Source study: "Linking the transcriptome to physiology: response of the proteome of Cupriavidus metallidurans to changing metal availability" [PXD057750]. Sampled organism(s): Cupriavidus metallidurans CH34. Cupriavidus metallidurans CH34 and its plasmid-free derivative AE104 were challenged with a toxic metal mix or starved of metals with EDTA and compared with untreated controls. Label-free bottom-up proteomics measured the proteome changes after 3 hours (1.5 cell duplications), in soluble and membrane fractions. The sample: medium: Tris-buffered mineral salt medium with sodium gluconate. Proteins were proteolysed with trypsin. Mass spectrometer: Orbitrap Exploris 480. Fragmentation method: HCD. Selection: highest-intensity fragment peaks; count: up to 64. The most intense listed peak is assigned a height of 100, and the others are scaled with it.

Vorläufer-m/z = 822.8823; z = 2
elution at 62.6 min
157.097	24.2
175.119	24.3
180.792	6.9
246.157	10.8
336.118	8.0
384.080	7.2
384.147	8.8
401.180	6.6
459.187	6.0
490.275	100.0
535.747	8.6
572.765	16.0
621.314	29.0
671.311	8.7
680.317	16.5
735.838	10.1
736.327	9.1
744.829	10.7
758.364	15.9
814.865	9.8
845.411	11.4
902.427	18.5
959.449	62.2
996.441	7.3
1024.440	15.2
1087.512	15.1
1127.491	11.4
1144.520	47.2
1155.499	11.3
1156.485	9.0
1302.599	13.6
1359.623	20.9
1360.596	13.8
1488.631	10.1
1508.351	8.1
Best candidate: GVEGGTGQGGSHMPFAR
Estimated confidence: secure, 99%
Modified residues: none
Monoisotopic mass: 1643.7474 Da
Precursor mass error: +1.6 ppm
Share of listed intensity explained: 85%
Bonds covered: 13 of 16
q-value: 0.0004
Protein: Endoribonuclease L-PSP (Rmet_4773, Q1LDZ1)
Neutral mass: 1643.750 Da
Marked peaks: 175.119 is y1+ | 246.157 is y2+ | 490.275 is y4+ | 621.314 is y5+ | 758.364 is y6+ | 845.411 is y7+ | 902.427 is y8+ | 959.449 is y9+ | 1087.512 is y10+ | 1144.520 is y11+ | 572.765 is y11++ | 1302.599 is y13+ | 1359.623 is y14+ | 680.317 is y14++ | 744.829 is y15++ | 157.097 is b2+ | 1024.440 is b12+ | 1155.499 is b13+ | 735.838 is b16++ | 535.747 is y10-NH3++ | 1127.491 is y11-NH3+ | 671.311 is y14-H2O++ | 736.327 is y15-NH3++ | 996.441 is a12+